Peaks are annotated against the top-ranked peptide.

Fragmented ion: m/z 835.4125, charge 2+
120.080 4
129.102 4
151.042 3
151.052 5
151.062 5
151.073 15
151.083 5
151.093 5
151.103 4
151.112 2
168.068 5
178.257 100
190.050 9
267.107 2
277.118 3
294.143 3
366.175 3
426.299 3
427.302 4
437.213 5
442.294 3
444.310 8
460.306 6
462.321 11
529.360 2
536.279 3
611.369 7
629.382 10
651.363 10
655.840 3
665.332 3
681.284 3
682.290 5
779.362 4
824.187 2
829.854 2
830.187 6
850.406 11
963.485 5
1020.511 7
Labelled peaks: b8 at 850.406 | b10 at 1020.511 | b9 at 963.485 | b4 at 437.213 | imm F at 120.080 | b7 at 779.362 | y2 at 294.143 | b3 at 366.175 | y2-NH3 at 277.118 | b5 at 536.279 | b6 at 665.332 | b2 at 267.107
Sequence: (+42.01)-SHVAVENALGLDQQF
Posterior probability: 99%
Mods: acetylation on the N-terminus; Elemental formula: C73H112N20O25; Calculated mass: 1668.8107 Da; Bond coverage: 10 of 14; From protein: ATP-dependent RNA helicase DDX3X (DDX3X, O00571); Taxon: Homo sapiens; Neutral mass: 1668.810 Da; Residues the ladder does not order: S1-H2, L11-Q13, Q14-F15

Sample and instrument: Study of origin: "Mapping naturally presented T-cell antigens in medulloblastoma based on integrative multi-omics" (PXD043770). The biological source of the sample is Homo sapiens. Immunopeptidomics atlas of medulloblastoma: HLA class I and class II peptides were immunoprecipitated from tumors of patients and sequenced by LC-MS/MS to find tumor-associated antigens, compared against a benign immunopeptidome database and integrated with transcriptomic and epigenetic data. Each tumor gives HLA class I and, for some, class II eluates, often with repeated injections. Sample conditions: material: brain tumor tissue; clinical group: medulloblastoma; extract: HLA class II immunoprecipitation (Tü39 and L243). The peptides under study were measured in the absence of a protease digestion step. The peptide ions were fragmented by HCD; the mass spectrometer was Orbitrap Fusion Lumos.